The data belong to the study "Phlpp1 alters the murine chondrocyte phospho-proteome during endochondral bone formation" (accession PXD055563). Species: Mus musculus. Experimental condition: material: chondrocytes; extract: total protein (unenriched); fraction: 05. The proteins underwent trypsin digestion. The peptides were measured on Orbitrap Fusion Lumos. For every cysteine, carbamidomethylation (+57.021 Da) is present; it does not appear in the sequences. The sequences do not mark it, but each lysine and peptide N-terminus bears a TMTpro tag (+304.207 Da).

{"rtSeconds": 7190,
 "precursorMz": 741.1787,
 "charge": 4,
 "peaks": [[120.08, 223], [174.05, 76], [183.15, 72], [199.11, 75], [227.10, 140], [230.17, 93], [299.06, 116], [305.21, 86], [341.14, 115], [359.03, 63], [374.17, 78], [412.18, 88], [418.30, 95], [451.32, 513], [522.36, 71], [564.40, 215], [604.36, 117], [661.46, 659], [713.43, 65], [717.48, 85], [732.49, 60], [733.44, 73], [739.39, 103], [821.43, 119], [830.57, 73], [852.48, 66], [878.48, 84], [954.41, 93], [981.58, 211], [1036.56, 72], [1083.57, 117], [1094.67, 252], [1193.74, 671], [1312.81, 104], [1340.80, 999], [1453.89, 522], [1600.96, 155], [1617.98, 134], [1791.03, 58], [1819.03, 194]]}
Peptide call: KEDLVFIFW[+31.9898]APENAPLK 0.90
Modifications: dioxidation on W9
Elemental formula: C122[13C]21H220N24[15N]6O36
Explained intensity: 74%
Protein's organism: Mus musculus
Order taken from the database: K1-D3, A10-N13
Fragment ions:
1340.80	b6
1193.74	b5
661.46	y3
1453.89	b7
451.32	y1
1094.67	b4
120.08	imm. F
564.40	y2
981.58	b3
1819.03	b9
1600.96	b8
227.10	PE internal
341.14	PEN internal
1312.81	a6
412.18	APEN internal
305.21	cleaved tag
199.11	PE-CO internal
732.49	y4
1791.03	a9